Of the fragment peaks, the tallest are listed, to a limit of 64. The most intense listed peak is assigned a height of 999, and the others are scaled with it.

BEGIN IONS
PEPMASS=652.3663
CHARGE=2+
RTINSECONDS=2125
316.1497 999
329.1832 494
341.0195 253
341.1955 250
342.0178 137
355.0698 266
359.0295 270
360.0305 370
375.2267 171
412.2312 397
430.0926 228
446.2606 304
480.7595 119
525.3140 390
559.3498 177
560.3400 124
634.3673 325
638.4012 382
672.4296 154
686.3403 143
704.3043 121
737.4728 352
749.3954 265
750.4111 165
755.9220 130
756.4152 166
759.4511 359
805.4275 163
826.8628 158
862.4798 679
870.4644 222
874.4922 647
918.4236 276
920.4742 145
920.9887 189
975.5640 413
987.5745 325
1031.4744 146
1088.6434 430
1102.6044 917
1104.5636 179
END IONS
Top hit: SLDLDSIIAEVK at M+1
Confidence: good, 90%
Other contenders: none
Chemical formula: C57H99N13O21 | Intensity explained: 33% | Residues the ladder does not order: S1-L2, E10-K12
Labelled peaks: b3 (316.1497), y3 (375.2267), y4 (446.2606), y5 (559.3498), y6 (672.4296), y7 (759.4511), y8 (874.4922), y9 (987.5745), y10 (1102.6044)
Further peaks fit a co-eluting peptide: SQLILDIFAQR [z=2] - b3 (329.1832), y5 (634.3673), y6 (749.3954), y7 (862.4798), y8 (975.5640), y9 (1088.6434)

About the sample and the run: Material from Myxococcus xanthus was analysed. Sample conditions: material: cells; treatment: biotin 100 µM and cephalexin 35 µg/ml; time: 4 h; medium: 1% CTT liquid medium; extract: streptavidin enrichment of biotinylated proteins, on-bead tryptic digest. The digestion used trypsin. The mass spectrometer used was Orbitrap Exploris 480, with HCD as the fragmentation method.